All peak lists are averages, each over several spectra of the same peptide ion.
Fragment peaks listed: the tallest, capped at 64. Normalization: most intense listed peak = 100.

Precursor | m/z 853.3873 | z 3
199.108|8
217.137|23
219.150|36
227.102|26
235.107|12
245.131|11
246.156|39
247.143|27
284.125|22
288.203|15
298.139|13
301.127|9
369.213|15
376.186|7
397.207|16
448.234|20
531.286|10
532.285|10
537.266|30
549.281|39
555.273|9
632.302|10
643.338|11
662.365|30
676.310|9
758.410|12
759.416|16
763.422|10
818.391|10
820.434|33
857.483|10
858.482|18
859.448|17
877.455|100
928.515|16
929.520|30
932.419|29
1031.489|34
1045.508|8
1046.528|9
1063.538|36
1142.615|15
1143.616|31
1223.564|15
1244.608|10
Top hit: GTPEGIYALDTGC(+57.02)C(+57.02)WGGTLTC(+57.02)LR
Certainty: probable, 90%
Mods: carbamidomethylation on C13, carbamidomethylation on C14 and carbamidomethylation on C21
Molecular formula: C108H168N30O36S3
Bond coverage: 10 of 22
From protein: Bis(5'-nucleosyl)-tetraphosphatase [symmetrical] (apaH, P05637)
Position in protein: 235-257
Species: Escherichia coli
Annotation:
- y2, 288.20
- y3, 448.23
- y4, 549.28
- y5, 662.37
- y6, 763.42
- y7, 820.43
- y8, 877.46
- y9, 1063.54
- y10, 1223.56
- b6, 555.27
- y8-H2O, 859.45
- b6-H2O, 537.27
- TP internal, 199.11
- PE internal, 227.10
- YA internal, 235.11
- PEG internal, 284.13
- WGG internal, 301.13
- PEGI internal, 397.21

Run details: The sample was obtained from Escherichia coli. The data were collected using HCD fragmentation.